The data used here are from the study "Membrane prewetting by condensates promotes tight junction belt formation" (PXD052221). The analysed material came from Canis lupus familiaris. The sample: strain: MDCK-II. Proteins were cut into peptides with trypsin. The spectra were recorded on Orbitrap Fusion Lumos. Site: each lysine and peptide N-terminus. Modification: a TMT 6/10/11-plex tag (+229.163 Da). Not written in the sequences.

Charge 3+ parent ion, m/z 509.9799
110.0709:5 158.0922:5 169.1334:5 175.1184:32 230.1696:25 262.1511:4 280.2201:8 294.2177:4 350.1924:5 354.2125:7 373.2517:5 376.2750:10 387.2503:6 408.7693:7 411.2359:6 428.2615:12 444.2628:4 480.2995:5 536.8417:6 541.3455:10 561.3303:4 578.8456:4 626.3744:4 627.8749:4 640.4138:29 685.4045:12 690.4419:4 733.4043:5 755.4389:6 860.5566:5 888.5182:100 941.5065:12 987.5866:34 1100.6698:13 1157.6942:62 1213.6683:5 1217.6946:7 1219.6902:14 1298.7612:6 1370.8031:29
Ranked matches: {"KGEDVLGPVR": "99%"}
Theoretical neutral mass: 1526.9186 Da
Explained intensity: 69%
Protein: Methionine--tRNA ligase, cytoplasmic (MARS1, A0A8C0MJ30)
Position in protein: 109-118
Species: Canis lupus
Observed mass: 1526.918 Da
Order not shown by the fragments: G2-E3
Explained peaks:
ion	m/z
y1-NH3+	158.0922
y1+	175.1184
intact tag	230.1696
b1++	294.2177
y3-NH3+	354.2125
b3++	387.2503
y4-NH3+	411.2359
y4+	428.2615
y5+	541.3455
b8++	627.8749
y6+	640.4138
y7+	755.4389
b4+	888.5182
y9+	941.5065
b5+	987.5866
b6+	1100.6698
b7+	1157.6942